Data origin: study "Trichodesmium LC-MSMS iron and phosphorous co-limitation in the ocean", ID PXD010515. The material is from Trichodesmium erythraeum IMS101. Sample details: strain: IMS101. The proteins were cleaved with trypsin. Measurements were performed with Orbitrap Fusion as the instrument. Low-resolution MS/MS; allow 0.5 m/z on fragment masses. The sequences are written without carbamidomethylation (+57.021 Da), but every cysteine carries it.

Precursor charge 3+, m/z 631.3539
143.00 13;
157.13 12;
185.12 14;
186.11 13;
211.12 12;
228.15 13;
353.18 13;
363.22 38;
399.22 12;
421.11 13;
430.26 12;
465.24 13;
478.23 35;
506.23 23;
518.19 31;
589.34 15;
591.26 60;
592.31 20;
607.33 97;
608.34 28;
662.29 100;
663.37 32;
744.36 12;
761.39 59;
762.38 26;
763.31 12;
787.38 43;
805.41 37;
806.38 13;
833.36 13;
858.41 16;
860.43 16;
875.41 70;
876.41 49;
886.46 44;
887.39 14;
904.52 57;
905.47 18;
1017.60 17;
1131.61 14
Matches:
#1 AAILHTPTVLNVALDSEK | confident
PTMs: none | Formula: C84H142N22O27 | Monoisotopic mass: 1891.0415 Da | Intensity explained: 84% | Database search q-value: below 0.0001 | From protein: Flavin-dependent dehydrogenase (Tery_1762, Q114Q2) | Organism: Trichodesmium erythraeum | Observed mass: 1891.040 Da | Order not shown by the fragments: S16-K18
Matched peaks: 143.00 [b2], 185.12 [b4^2], 228.15 [a3], 353.18 [b7^2], 363.22 [y3], 478.23 [y4], 506.23 [b5], 589.34 [b6-18], 591.26 [y5], 592.31 [y5+i], 607.33 [b6], 608.34 [b6+i], 662.29 [y6], 663.37 [y6+i], 744.36 [y7-17], 761.39 [y7], 787.38 [b8-18], 805.41 [b8], 806.38 [b8+i], 858.41 [y8-17], 875.41 [y8], 876.41 [y8+i], 886.46 [b9-18], 887.39 [b9-18+i], 904.52 [b9], 905.47 [b9+i], 1017.60 [b10], 1131.61 [b11]